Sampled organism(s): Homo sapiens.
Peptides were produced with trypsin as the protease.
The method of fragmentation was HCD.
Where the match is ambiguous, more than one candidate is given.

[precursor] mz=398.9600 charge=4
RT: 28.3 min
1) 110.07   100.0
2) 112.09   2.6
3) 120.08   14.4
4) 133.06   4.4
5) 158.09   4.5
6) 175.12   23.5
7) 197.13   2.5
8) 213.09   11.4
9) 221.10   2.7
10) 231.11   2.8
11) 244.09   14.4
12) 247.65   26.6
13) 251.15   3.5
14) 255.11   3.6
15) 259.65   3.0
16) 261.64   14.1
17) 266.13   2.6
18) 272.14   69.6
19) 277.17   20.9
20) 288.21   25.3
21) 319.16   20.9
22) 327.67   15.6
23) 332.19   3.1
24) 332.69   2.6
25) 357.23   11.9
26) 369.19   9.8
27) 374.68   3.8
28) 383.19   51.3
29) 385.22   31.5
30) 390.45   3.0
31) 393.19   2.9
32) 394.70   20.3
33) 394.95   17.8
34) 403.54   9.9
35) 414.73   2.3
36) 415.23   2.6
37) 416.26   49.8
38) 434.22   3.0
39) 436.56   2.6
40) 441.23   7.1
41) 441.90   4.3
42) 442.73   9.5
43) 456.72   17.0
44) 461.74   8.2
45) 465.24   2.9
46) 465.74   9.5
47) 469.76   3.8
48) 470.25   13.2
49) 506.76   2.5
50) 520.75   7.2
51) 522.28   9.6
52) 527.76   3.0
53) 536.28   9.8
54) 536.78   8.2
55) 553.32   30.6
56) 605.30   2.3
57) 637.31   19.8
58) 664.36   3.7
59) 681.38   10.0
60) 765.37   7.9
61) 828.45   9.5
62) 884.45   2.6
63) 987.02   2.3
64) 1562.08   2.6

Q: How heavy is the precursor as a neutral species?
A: The value is 1591.811 Da, the product of (m/z − 1.00728) and 4.

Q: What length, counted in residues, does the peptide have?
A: A total of 12 residues.

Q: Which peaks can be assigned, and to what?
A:
ion	m/z
y1	175.12
y2	288.21
y3	416.26
y4	553.32
y4(2+)	277.17
y5	681.38
y6	828.45
y6(2+)	414.73
y9(3+)	403.54
y10(3+)	441.23
b2	272.14
b3	385.22
b4	522.28
b4(2+)	261.64
b5	637.31
b5(2+)	319.16
b6	765.37
b6(2+)	383.19
b7(2+)	456.72
b8(2+)	520.75
b9(3+)	393.19
y1-NH3	158.09
y5-NH3	664.36
y5-NH3(2+)	332.69
y7-NH3(2+)	470.25
y8-NH3(2+)	527.76
b2-NH3	255.11
b6-NH3(2+)	374.68
a3	357.23
parent-NH3(4+)	394.70
internal DQ	244.09
internal LH	251.15
internal QH	266.13
immonium H	110.07
immonium R-NH3	112.09
immonium F	120.08
parent-NH3(4+)+i	394.95

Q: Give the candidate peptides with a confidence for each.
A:
  RDLHDQFQHQLR	0.99

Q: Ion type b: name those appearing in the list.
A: b2, b3, b4, b5, b6, b7, b8 and b9.

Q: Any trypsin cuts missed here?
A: The count is 1, after R1.

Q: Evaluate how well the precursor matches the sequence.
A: Against the calculated m/z of 398.9565, the error is +8.9 ppm.

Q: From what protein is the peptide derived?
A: Vacuolar protein sorting-associated protein 11 homolog (VPS11, Q9H270), residues 878 to 889.